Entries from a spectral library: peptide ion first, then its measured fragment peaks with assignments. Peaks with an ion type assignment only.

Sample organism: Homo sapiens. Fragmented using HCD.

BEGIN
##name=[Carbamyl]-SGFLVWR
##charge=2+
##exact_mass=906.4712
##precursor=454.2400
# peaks
(120.081,100%) <Imm-F>
(131.045,3%) <b1>
(158.092,4%) <y1-NH3>
(159.091,10%) <Imm-W>
(170.056,12%) <b2-H2O>
(175.118,29%) <y1>
(188.067,3%) <b2>
(233.164,13%) <int FL-CO>
(261.158,4%) <int FL>
(307.138,11%) <a3>
(318.180,2%) <int GFL>
(335.133,13%) <b3>
(344.171,15%) <y2-NH3>
(361.197,30%) <y2>
(443.235,2%) <y3-NH3>
(460.264,70%) <y3>
(573.349,95%) <y4>
(720.415,15%) <y5>
(777.436,33%) <y6>
END
Assignment confidence: 99%

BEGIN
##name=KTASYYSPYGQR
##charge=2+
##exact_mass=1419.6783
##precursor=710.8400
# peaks
(136.076,13%) <Imm-Y>
(175.119,18%) <y1>
(485.201,10%) <int ASYY>
(620.314,80%) <y5>
(707.343,85%) <y6>
(870.405,100%) <y7>
(1033.467,60%) <y8>
(1120.497,56%) <y9>
(1191.537,90%) <y10>
(1292.589,59%) <y11>
END
Assignment confidence: 90%

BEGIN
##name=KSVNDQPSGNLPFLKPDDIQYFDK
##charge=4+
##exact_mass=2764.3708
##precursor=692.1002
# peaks
(101.071,12%) <Imm-Q>
(120.081,60%) <Imm-F>
(129.103,100%) <y1-H2O>
(130.087,15%) <y1-NH3>
(136.076,30%) <Imm-Y>
(147.113,23%) <y1>
(157.097,9%) <int PS-CO>
(172.072,11%) <int GN>
(183.150,9%) <int LP-CO>
(185.093,8%) <int PS>
(211.145,4%) <int LP>
(217.134,31%) <int PF-CO>
(242.151,7%) <int IQ>
(242.186,24%) <int LK>
(244.093,7%) <int DQ>
(245.129,58%) <int PF>
(262.139,17%) <y2>
(356.156,18%) <int PSGN>
(358.213,24%) <int LPF>
(409.208,18%) <y3>
(412.219,8%) <b4-NH3>
(429.246,4%) <b4>
(469.239,10%) <int PSGNL>
(486.309,9%) <int PFLK>
(544.272,14%) <b5>
(569.258,4%) <int PDDIQ>
(570.781,8%) <b11++>
(572.270,14%) <y4>
(634.810,7%) <y10++>
(637.318,9%) <y16+++>
(654.321,7%) <b6-H2O>
(655.315,14%) <b6-NH3>
(672.333,30%) <b6>
(813.416,43%) <y6>
(913.435,8%) <b9>
(918.447,6%) <y15-NH3++>
(928.445,7%) <y7>
(1010.461,8%) <b10-NH3>
(1027.479,20%) <b10>
(1122.522,4%) <y9-H2O>
(1140.525,62%) <y9>
(1268.609,9%) <y10>
(1381.684,7%) <y11>
END
Assignment confidence: 99%

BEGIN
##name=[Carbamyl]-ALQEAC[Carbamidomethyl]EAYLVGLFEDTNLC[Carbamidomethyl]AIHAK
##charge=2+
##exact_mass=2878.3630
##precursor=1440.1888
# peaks
(209.103,19%) <int HA>
(228.134,26%) <b2>
(232.075,7%) <int AC[Carbamidomethyl]>
(242.150,27%) <int LQ>
(258.108,41%) <int QE>
(290.080,10%) <int C[Carbamidomethyl]E>
(322.188,8%) <int AIH>
(329.145,24%) <int QEA>
(343.107,8%) <int EAC[Carbamidomethyl]-H2O>
(355.209,46%) <y3>
(356.193,43%) <b3>
(361.118,46%) <int EAC[Carbamidomethyl]>
(371.193,30%) <int LQE>
(432.156,12%) <int AC[Carbamidomethyl]EA>
(442.229,25%) <int LQEA>
(468.208,13%) <b4-NH3>
(468.292,21%) <y4>
(482.219,6%) <int C[Carbamidomethyl]AIH>
(485.235,100%) <b4>
(489.176,7%) <int QEAC[Carbamidomethyl]>
(490.160,10%) <int EAC[Carbamidomethyl]E>
(524.182,7%) <int C[Carbamidomethyl]EAY>
(539.244,11%) <b5-NH3>
(539.329,14%) <y5>
(556.272,94%) <b5>
(699.360,26%) <y6>
(716.304,16%) <b6>
(812.444,16%) <y7>
(845.346,20%) <b7>
(916.382,31%) <b8>
(926.490,9%) <y8>
(1027.536,23%) <y9>
(1142.563,12%) <y10>
(1271.608,12%) <y11>
(1418.672,27%) <y12>
(1531.745,9%) <y13>
(1532.759,11%) <y13 iso1>
(1570.758,9%) <y14-H2O>
(1571.769,10%) <y14-H2O iso1>
(1588.778,77%) <y14>
(1687.840,38%) <y15>
(1800.922,18%) <y16>
(1801.930,29%) <y16 iso1>
(1963.992,13%) <y17>
(1964.995,21%) <y17 iso1>
END
Assignment confidence: 99%